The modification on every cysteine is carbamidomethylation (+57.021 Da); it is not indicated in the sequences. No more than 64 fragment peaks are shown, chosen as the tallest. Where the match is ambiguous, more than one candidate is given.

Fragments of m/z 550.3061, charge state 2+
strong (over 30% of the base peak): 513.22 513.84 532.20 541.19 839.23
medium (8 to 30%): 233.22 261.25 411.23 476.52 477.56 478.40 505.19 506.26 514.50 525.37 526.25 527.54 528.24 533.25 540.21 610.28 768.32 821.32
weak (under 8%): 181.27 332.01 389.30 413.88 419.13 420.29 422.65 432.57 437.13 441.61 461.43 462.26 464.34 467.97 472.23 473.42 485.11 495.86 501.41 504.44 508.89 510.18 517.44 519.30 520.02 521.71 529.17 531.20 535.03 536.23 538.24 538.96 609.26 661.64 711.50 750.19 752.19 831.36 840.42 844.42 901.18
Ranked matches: {"FIAGTGCLVR(+6)": "99%"}
Chemical formula: C42[13C]6H80N14O13S | Precursor error: +2.3 ppm | Explained intensity: 40% | Backbone bonds with an ion: 5 of 9 | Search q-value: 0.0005 | Protein match: Glycerol-3-phosphate phosphatase (Pgp, Q8CHP8) | Protein positions: 211-220 | Species: Mus musculus
What each peak is:
181.27 y1
610.28 y5
768.32 y7
839.23 y8
261.25 b2
332.01 b3
389.30 b4
536.23 y4-NH3
821.32 y8-H2O
411.23 y8-H2O^2+
472.23 b5-H2O
233.22 a2
541.19 precursor-H2O^2+
840.42 y8 isotope

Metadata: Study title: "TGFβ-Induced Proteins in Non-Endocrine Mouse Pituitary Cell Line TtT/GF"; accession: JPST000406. The specimen is from Mus musculus. Sample details: strain: TtT/GF; material: cultured cells; silac mix: vehicle (light) and SB431542 TGFβ receptor I inhibitor (heavy); fraction: fraction 19. Proteins were cut into peptides with trypsin. Instrument of acquisition: LTQ Orbitrap. Low-resolution MS/MS; allow 0.5 m/z on fragment masses.